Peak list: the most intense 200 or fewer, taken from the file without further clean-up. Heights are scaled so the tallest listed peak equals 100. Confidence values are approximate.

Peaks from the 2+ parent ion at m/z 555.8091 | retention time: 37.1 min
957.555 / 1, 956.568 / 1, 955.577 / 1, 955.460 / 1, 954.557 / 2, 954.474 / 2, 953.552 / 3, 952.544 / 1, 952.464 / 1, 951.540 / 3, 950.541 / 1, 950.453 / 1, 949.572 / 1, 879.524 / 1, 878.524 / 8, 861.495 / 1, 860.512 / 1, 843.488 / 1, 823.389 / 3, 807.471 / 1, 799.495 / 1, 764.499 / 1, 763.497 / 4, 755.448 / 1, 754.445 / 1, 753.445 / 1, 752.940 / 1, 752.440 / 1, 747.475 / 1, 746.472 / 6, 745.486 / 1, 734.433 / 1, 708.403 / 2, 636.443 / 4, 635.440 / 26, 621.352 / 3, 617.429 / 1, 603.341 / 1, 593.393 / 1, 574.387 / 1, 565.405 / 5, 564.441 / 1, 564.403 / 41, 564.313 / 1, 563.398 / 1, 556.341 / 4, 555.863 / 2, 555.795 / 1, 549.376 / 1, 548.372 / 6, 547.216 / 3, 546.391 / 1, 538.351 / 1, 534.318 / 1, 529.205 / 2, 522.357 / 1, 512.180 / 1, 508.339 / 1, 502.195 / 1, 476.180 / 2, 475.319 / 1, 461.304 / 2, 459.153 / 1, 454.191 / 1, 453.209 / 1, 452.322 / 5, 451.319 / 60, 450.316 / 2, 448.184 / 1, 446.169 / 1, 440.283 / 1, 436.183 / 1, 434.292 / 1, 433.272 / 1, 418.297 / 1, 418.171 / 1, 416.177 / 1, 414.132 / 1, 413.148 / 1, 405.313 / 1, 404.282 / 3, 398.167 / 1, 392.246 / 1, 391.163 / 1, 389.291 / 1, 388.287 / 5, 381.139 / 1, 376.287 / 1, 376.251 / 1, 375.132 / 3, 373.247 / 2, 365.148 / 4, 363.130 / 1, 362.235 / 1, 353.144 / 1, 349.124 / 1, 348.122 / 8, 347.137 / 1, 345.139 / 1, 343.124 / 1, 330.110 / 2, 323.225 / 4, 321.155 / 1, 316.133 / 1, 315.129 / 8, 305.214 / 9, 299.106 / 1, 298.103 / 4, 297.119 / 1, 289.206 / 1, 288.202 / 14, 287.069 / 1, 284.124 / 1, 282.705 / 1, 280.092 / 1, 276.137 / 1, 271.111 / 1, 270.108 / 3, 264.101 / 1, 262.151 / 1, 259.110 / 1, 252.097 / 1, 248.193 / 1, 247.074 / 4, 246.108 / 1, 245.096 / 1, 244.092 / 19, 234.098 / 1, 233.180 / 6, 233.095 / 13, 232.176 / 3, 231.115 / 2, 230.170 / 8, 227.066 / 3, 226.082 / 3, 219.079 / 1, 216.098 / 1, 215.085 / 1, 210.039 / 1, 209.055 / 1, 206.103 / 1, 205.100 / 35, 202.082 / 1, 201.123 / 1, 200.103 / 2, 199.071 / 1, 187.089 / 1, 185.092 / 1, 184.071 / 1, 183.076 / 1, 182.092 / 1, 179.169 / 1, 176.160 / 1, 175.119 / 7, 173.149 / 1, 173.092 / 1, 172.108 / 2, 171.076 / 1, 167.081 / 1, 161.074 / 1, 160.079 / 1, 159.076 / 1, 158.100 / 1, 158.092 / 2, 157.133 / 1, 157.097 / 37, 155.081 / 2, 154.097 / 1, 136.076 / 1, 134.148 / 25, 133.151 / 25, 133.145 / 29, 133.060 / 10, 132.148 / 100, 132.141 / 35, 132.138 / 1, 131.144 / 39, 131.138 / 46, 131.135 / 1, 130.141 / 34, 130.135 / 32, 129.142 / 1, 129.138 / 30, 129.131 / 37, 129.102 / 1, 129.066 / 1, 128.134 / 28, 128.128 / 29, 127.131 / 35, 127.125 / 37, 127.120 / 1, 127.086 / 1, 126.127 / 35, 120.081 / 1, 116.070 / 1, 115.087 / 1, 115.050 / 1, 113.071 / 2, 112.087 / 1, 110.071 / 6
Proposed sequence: TMDQALK[+304.2071] - 0.98
PTMs: a TMTpro tag on K7
Formula: C41[13C]7H84N10[15N]2O15S
Calculated mass: 1109.6075 Da
Error: -3.5 ppm
Share of listed intensity explained: 78%
Cleavages seen: 5 of 6
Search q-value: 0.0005
Measured neutral mass: 1109.604 Da
Fragment annotation:
451.319	y1
564.403	y2
635.440	y3
763.497	y4
878.524	y5
233.095	b2
348.122	b3
476.180	b4
547.216	b5
434.292	y1-NH3
546.391	y2-H2O
617.429	y3-H2O
745.486	y4-H2O
746.472	y4-NH3
860.512	y5-H2O
861.495	y5-NH3
215.085	b2-H2O
330.110	b3-H2O
459.153	b4-NH3
529.205	b5-H2O
205.100	a2
448.184	a4
172.108	int(QA-CO)
200.103	int(QA)
216.098	int(DQ-CO)
219.079	int(MD-CO)
244.092	int(DQ)
247.074	int(MD)
315.129	int(DQA)
375.132	int(MDQ)
446.169	int(MDQA)
305.214	cleaved tag
126.127	reporter
127.120	reporter
127.125	reporter
127.131	reporter
128.128	reporter
128.134	reporter
129.131	reporter
129.138	reporter
129.142	reporter
130.135	reporter
130.141	reporter
131.135	reporter
131.138	reporter
131.144	reporter
132.138	reporter
132.141	reporter
132.148	reporter
133.145	reporter
133.151	reporter
134.148	reporter
206.103	a2+i
234.098	b2+i
245.096	int(DQ)+i
316.133	int(DQA)+i
349.124	b3+i
452.322	y1+i
565.405	y2+i
636.443	y3+i
747.475	y4-NH3+i
764.499	y4+i
879.524	y5+i

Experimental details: Species of origin: Homo sapiens. Digestion of the proteins employed trypsin. Spectra were recorded on Orbitrap Exploris 480 using HCD fragmentation.